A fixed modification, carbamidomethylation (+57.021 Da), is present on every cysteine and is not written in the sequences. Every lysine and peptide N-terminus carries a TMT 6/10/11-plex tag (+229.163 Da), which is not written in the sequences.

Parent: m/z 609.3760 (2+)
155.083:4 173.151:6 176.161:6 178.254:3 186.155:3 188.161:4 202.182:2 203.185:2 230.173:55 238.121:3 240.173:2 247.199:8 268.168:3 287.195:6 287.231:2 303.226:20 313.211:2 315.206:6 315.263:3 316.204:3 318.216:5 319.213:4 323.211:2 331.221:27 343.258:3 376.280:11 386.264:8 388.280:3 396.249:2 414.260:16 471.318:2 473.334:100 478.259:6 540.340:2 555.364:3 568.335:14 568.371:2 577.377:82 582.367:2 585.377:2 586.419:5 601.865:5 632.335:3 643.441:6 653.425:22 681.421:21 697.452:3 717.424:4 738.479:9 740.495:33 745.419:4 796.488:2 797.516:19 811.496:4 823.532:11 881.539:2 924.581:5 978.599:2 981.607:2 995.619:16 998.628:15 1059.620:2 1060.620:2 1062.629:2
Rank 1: TM(ox)PGLPK
Certainty: 99%
Mods: oxidation on M2
Formula: C49[13C]8H98N10[15N]2O14S
Calculated monoisotopic mass: 1216.7255 Da
Precursor mass error: +9.8 ppm
Termini: one end was not made by the enzyme
Assignments:
  376.280 y1
  473.334 y2
  586.419 y3
  643.441 y4
  740.495 y5
  331.221 b1
  478.259 b2
  632.335 b4
  745.419 b5
  823.532 y6-64
  414.260 b2-64
  568.335 b4-64
  681.421 b5-64
  303.226 a1
  717.424 a5
  577.377 precursor-64(2+)
  268.168 internal PGL
  230.173 intact tag

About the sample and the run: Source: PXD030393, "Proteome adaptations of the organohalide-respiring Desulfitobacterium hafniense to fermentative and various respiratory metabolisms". Derived from Desulfitobacterium hafniense DCB-2. Conditions of this sample: strain: DCB-2; material: cells; extract: OFF-Gel peptide fraction; fraction: 12. Digest: trypsin. Note that the data were acquired on Orbitrap Fusion Lumos with HCD fragmentation.